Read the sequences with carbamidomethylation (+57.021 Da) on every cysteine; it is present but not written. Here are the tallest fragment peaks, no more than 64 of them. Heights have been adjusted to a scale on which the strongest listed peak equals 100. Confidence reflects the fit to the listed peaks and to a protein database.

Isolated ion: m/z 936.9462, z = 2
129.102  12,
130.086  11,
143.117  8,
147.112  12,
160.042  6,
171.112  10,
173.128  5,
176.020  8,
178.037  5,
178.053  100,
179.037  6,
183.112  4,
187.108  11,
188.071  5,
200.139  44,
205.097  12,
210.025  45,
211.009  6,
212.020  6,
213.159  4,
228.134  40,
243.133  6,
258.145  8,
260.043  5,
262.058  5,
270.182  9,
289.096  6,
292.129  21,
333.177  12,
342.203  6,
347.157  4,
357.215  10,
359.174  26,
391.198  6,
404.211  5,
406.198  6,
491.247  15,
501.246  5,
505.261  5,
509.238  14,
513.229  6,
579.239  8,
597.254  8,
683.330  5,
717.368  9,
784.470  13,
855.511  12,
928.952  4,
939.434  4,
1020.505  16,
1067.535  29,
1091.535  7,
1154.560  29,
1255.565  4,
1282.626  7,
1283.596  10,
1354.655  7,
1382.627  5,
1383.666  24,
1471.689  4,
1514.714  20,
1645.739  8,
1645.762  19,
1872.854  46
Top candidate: none found
Neutral mass: 1871.878 Da

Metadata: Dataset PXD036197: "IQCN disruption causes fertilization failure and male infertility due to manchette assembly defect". Derived from Mus musculus. The study examines how loss of the IQ-motif protein IQCN causes sperm head defects and fertilization failure. Calmodulin was immunoprecipitated from testes of wild-type and Iqcn knockout mice (two per group) and co-precipitated proteins were quantified label-free by LC-MS to find calmodulin-binding proteins altered by IQCN loss. Conditions of this sample: strain: C57BL/6J; material: testis; time: 8 weeks of age; extract: calmodulin immunoprecipitation eluate. The digestion used trypsin. The mass spectrometer used for acquisition was Q Exactive HF. These are deconvoluted peaks, so an ion of higher charge, the precursor included, can appear at its 1+ m/z.